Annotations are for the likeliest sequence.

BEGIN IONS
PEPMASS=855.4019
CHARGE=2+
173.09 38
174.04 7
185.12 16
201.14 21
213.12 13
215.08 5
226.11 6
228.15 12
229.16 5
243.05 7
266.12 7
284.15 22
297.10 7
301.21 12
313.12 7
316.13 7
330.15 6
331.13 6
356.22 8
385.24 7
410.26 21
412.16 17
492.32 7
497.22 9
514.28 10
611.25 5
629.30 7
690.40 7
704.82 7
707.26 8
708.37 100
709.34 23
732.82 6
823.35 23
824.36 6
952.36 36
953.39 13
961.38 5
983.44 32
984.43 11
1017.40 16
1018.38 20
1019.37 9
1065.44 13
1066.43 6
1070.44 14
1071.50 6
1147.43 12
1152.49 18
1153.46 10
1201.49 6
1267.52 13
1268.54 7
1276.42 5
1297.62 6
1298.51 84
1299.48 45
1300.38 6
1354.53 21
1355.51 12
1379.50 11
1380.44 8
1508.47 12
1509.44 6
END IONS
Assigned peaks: y1 185.12; y3 313.12; y4 410.26; y5 497.22; y6 611.25; y7 708.37; y8 823.35; y8++ 412.16; y9 952.36; y10 1065.44; y11 1152.49; y12 1267.52; y13 1354.53; b2 228.15; b3 356.22; y7-H2O 690.40; y14-H2O++ 732.82; b13-H2O 1379.50; y7 isotope 709.34; y8 isotope 824.36; y9 isotope 953.39; y10 isotope 1066.43; y11 isotope 1153.46; y12 isotope 1268.54; y13 isotope 1355.51; b13-H2O isotope 1380.44
ID: LNQSDSIEDPNSPAGR(+10.01)
Certainty: 0.99
PTMs: a heavy SILAC label on R16
Elemental formula: C62[13C]6H110N18[15N]4O29
Calculated monoisotopic mass: 1708.7892 Da
Mass error: +0.0 ppm
Matched intensity: 46%
Backbone bonds with an ion: 13 of 15
Source protein: Protein Hook homolog 3 (HOOK3, Q86VS8)
Location: 227-242
Precursor neutral mass: 1708.789 Da

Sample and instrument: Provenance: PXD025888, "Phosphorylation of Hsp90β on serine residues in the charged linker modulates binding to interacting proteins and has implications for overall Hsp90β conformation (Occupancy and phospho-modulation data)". The material is from Homo sapiens. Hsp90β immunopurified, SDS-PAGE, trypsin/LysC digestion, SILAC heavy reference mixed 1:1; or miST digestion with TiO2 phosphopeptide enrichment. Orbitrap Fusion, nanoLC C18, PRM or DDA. Which instrument? Orbitrap Fusion. The fragment scans are low resolution (about ±0.5 m/z).